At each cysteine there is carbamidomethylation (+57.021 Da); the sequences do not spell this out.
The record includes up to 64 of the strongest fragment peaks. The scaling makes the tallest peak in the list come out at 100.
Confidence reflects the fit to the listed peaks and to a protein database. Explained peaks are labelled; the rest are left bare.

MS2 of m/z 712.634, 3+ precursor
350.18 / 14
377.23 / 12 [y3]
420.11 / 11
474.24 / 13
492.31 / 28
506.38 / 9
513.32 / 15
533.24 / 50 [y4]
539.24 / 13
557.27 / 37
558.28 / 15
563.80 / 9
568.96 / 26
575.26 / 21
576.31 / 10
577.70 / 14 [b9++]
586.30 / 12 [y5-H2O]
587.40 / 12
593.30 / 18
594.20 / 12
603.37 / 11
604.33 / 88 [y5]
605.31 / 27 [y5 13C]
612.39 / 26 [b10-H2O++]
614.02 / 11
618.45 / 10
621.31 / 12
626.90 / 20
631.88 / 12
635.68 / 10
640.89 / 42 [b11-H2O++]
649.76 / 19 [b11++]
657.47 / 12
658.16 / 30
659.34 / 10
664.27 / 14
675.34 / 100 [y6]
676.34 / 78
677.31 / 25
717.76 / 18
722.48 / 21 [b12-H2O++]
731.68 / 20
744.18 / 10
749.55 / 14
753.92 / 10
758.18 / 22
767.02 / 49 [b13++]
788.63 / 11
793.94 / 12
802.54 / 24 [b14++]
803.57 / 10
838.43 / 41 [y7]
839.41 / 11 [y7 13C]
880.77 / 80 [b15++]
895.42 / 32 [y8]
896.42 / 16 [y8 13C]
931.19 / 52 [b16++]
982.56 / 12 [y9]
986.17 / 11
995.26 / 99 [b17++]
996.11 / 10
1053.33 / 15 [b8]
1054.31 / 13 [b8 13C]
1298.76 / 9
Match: WCGHSDFYTSGYAARTQE
Confidence: 99%
Runners-up: none close
PTMs: only the fixed ones
Calculated monoisotopic mass: 2134.8803 Da
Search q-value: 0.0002
Protein: 1,3-beta-glucanosyltransferase gas2 (gas2, Q9USU5)
Location: 234-251
Organism: Schizosaccharomyces pombe

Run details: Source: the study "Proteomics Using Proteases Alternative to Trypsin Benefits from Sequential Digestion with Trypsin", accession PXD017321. Organism: Schizosaccharomyces pombe OY26. Conditions of this sample: strain: oy26; material: whole cell lysate; extract: in-gel digest with GluC. Enzyme used for proteolysis: Glu-C. Data were collected with CID fragmentation on LTQ Orbitrap Elite. Fragment masses are of low resolution, good to about 0.5 m/z.